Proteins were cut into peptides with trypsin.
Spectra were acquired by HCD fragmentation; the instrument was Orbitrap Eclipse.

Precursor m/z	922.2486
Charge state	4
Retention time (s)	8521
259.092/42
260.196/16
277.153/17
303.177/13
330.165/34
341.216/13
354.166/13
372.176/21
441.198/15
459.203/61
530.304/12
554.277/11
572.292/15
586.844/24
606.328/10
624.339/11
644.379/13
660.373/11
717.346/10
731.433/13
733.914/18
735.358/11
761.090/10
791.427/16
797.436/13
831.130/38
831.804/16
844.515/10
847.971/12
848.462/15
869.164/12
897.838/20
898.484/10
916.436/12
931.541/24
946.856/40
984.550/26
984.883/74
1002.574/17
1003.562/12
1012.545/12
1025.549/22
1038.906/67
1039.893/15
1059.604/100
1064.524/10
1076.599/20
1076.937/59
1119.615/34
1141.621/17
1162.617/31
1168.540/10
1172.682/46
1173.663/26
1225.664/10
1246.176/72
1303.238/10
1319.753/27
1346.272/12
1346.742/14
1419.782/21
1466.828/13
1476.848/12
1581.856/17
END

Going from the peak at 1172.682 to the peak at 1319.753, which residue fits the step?
Taking the difference yields 147.071, in agreement with phenylalanine (F), residue mass 147.068.

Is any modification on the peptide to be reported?
No modification to report.

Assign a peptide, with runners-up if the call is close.
SLEEIYLFSLPIKESEIIDFFLGASLKDEVLK
How sure: 0.99

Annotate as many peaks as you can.
y2 at 260.196, y6 at 731.433, y7 at 844.515, y8 at 931.541, y9 at 1002.574, y10 at 1059.604, y10(2+) at 530.304, y11 at 1172.682, y11(2+) at 586.844, y12 at 1319.753, y12(2+) at 660.373, y13 at 1466.828, y13(2+) at 733.914, y14 at 1581.856, y14(2+) at 791.427, y15(2+) at 847.971, y18(2+) at 1012.545, y20(3+) at 761.090, y22(2+) at 1246.176, y22(3+) at 831.130, y24(3+) at 897.838, y25(2+) at 1419.782, y25(3+) at 946.856, y26(3+) at 984.550, y27(3+) at 1038.906, y28(3+) at 1076.599, y29(3+) at 1119.615, y30(3+) at 1162.617, b3 at 330.165, b4 at 459.203, b5 at 572.292, b6 at 735.358, y18-H2O(2+) at 1003.562, b4-H2O at 441.198, b5-H2O at 554.277, b6-H2O at 717.346, b9-H2O at 1064.524, internal-EE at 259.092, internal-IY at 277.153, internal-LEE-H2O at 354.166, internal-LEE at 372.176, y26(3+) M+1 at 984.883, y28(3+) M+1 at 1076.937

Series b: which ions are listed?
b3, b4, b5 and b6.

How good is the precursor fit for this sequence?
Against the calculated m/z of 922.2521, the error is -3.8 ppm.

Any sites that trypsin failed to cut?
The peptide has 2, after K13 and K27.